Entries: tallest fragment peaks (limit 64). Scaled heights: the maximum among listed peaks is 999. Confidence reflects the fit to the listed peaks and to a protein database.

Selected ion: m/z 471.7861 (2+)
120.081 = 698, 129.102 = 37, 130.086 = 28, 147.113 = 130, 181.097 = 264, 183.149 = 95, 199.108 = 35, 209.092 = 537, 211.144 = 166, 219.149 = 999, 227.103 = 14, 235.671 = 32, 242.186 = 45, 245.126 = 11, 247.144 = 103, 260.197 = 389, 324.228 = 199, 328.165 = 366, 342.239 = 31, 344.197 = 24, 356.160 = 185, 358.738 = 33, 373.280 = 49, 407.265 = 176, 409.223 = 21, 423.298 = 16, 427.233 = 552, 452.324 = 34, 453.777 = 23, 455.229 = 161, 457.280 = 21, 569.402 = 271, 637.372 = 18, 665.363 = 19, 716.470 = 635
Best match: EPFVPILK, probability 0.99
Matched intensity: 80%; Cleavages seen: 7 of 7; Observed mass: 941.558 Da; Residues the ladder does not order: none
Matched peaks: y1 = 147.113 | y2 = 260.197 | y3 = 373.280 | y4^2 = 235.671 | y5 = 569.402 | y6 = 716.470 | y6^2 = 358.738 | y7^2 = 407.265 | b2 = 227.103 | y1-H2O = 129.102 | y1-NH3 = 130.086 | y2-H2O = 242.186 | y4-H2O = 452.324 | b2-H2O = 209.092 | b3-H2O = 356.160 | b4-H2O = 455.229 | b6-H2O = 665.363 | a2 = 199.108 | internal PI-CO = 183.149 | internal PI = 211.144 | internal FV-CO = 219.149 | internal PF = 245.126 | internal FV = 247.144 | internal PIL = 324.228 | internal PFV = 344.197 | internal VPIL = 423.298 | internal FVPI = 457.280 | imm(F) = 120.081

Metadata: Sample details: run type: standard. Fragmentation method: HCD. The sample consists of synthetic peptides.